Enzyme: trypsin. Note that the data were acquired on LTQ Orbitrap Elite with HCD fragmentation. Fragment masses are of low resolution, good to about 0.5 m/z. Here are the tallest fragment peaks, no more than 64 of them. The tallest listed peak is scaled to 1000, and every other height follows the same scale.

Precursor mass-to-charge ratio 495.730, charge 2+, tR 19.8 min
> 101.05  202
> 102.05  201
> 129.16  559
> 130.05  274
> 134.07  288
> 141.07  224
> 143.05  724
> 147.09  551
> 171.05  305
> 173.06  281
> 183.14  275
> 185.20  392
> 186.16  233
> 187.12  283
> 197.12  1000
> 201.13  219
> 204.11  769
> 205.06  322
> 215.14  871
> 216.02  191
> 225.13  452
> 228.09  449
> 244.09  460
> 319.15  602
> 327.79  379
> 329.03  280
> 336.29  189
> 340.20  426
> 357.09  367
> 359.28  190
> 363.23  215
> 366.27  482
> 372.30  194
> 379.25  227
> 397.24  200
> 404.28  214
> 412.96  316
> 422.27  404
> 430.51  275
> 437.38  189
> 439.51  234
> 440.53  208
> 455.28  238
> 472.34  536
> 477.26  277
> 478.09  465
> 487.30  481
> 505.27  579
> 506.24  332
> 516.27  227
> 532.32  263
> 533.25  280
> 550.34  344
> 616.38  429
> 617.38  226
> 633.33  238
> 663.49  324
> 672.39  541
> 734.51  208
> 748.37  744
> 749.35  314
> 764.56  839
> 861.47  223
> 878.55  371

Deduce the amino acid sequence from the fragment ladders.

The precursor ion (m/z 495.730, charge 2+) has a neutral mass of 989.445 Da.

y series (read from the C-terminus; start 19.018, water plus a proton):
y1 147.09: +128.07 = K/Q
y2 204.11: +57.02 = G
y3 319.15: +115.04 = D
y4 505.27: +186.12 = W
y5 633.33: +128.06 = K/Q
y6 748.37: +115.04 = D
y7 861.47: +113.10 = L/I
Gap from the last y ion to MH+: 128.98 = E

The peptide ELDQWDGK is the match, with a theoretical mass of 989.445 Da. The ladders do not distinguish L from I or K from Q.

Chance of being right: 0.99
Labelled peaks:
147.09 → y1
187.12 → y2-NH3
204.11 → y2
215.14 → a2
225.13 → b2-H2O
319.15 → y3
340.20 → b3-H2O
505.27 → y4
633.33 → y5
672.39 → b5
748.37 → y6
749.35 → y6 isotope
861.47 → y7